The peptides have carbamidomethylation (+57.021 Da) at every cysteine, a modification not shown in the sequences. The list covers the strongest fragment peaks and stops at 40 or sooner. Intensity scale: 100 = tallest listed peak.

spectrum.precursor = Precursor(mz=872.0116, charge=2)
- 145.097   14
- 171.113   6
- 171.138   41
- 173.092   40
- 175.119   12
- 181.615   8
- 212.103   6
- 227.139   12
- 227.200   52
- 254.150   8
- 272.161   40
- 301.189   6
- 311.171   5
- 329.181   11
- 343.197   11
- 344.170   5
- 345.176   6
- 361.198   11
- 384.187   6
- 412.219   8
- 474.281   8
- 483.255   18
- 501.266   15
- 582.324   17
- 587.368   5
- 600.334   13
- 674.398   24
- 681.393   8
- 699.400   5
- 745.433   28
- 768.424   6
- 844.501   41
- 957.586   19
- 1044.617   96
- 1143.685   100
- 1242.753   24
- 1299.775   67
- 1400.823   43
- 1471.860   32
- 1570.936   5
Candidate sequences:
  TAVATGVVSLVASLLWR 99%
PTMs: none
Chemical formula: C80H135N21O22
Mass error: -0.2 ppm
Bonds covered: 15 of 16
Source protein: Transmembrane protein 11 homolog, mitochondrial (Pmi, Q8IQ56)
Location: 70-86
Species: Drosophila melanogaster
Measured neutral mass: 1742.009 Da
Order not shown by the fragments: T1-A2
Annotated peaks: y1 at 175.119; y2 at 361.198; y3 at 474.281; y4 at 587.368; y5 at 674.398; y6 at 745.433; y7 at 844.501; y8 at 957.586; y9 at 1044.617; y10 at 1143.685; y11 at 1242.753; y12 at 1299.775; y13 at 1400.823; y14 at 1471.860; y15 at 1570.936; b2 at 173.092; b3 at 272.161; b4 at 343.197; b6 at 501.266; b7 at 600.334; b8 at 699.400; y2-17 at 344.170; b3-18 at 254.150; b6-18 at 483.255; b7-18 at 582.324; b8-18 at 681.393; b9-18 at 768.424; a2 at 145.097; int AV at 171.113; int VATG at 329.181

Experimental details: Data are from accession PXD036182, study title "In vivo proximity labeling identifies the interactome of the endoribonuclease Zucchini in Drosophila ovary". The sample is from Drosophila melanogaster. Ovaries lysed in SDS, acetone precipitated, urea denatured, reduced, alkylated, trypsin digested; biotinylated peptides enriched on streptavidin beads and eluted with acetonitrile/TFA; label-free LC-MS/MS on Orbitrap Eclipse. Experimental condition: material: ovary; genotype: transgenic Zucchini-TurboID; treatment: bait: Zucchini-TurboID; extract: streptavidin-enriched biotinylated peptides. The digesting enzyme was trypsin. The instrument was Orbitrap Eclipse, and the fragmentation method was HCD.